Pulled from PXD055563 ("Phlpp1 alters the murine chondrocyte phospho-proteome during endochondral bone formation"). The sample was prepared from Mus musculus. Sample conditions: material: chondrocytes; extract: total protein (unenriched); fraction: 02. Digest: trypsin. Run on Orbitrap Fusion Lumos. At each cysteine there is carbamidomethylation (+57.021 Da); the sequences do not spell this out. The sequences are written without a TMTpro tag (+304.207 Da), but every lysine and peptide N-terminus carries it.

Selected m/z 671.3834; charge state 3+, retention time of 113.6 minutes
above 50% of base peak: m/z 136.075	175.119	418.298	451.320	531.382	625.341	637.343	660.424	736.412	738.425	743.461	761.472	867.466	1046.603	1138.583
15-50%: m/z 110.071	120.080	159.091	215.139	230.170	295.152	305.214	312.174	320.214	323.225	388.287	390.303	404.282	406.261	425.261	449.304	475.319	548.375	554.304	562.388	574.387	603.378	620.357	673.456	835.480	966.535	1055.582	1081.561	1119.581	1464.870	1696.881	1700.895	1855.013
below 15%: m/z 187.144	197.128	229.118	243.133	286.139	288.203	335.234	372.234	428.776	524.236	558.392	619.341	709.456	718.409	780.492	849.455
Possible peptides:
* LLETLGDVEIAELHR - 0.99
PTMs: only the fixed ones; Elemental formula: C83[13C]7H151N21[15N]2O28; Calculated mass: 2011.1274 Da; Share of listed intensity explained: 56%; Bonds covered: 14 of 14; Source protein: Platelet-derived growth factor receptor beta (Pdgfrb, P05622)
Annotated peaks: 761.472 = b4, 660.424 = b3, 867.466 = y7, 418.298 = b1, 738.425 = y6, 625.341 = y5, 1046.603 = b7, 1138.583 = y10, 531.382 = b2, 175.119 = y1, 743.461 = b4-H2O, 305.214 = tag ion, 110.071 = immonium H, 425.261 = y3, 966.535 = y8, 554.304 = y4, 215.139 = int(TL), 390.303 = a1, 312.174 = y2, 1081.561 = y9, 295.152 = y2-NH3, 187.144 = int(TL-CO), 229.118 = int(VE), 197.128 = int(TL-H2O), 243.133 = int(LE), 849.455 = y7-H2O, 286.139 = int(LGD)